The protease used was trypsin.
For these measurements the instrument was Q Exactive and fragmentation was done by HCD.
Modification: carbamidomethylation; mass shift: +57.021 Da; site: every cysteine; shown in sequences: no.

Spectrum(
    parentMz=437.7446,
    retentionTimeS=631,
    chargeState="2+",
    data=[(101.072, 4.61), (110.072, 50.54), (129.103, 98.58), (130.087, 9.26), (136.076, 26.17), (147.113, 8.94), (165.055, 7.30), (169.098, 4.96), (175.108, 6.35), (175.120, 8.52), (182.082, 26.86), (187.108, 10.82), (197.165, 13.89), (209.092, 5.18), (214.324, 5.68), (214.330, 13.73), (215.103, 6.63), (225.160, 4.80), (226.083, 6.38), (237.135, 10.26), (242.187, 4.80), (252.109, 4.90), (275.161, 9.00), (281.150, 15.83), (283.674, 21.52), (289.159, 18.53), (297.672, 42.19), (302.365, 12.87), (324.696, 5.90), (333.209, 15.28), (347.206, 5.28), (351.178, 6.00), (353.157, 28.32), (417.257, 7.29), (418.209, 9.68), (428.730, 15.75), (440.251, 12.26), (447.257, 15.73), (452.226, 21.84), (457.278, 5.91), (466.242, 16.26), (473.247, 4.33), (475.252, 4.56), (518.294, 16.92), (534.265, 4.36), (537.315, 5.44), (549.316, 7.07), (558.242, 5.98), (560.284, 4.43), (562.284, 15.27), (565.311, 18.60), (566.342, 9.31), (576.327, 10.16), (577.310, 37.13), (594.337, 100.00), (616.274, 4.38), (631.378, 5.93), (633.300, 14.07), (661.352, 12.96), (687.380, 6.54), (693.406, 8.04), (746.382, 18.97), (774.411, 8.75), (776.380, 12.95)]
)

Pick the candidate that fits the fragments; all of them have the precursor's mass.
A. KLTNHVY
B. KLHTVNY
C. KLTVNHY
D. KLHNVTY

A: KLTNHVY. Matched b and y fragment ions: 11 for A, 6 for B, 6 for C and 6 for D.

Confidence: 0.95
Peak assignments: {"110.072": "imm H", "136.076": "imm Y", "182.082": "y1+", "225.160": "b2-NH3+", "237.135": "internal-HV", "242.187": "b2+", "252.109": "internal-NH", "281.150": "y2+", "289.159": "b5-NH3++", "297.672": "b5++", "347.206": "b6++", "351.178": "internal-NHV", "353.157": "internal-TNH", "418.209": "y3+", "440.251": "b4-NH3+", "452.226": "internal-TNHV", "457.278": "b4+", "466.242": "internal-LTNH", "566.342": "a5+", "576.327": "b5-H2O+", "577.310": "b5-NH3+", "594.337": "b5+", "616.274": "y5-NH3+", "633.300": "y5+", "693.406": "b6+", "746.382": "y6+"}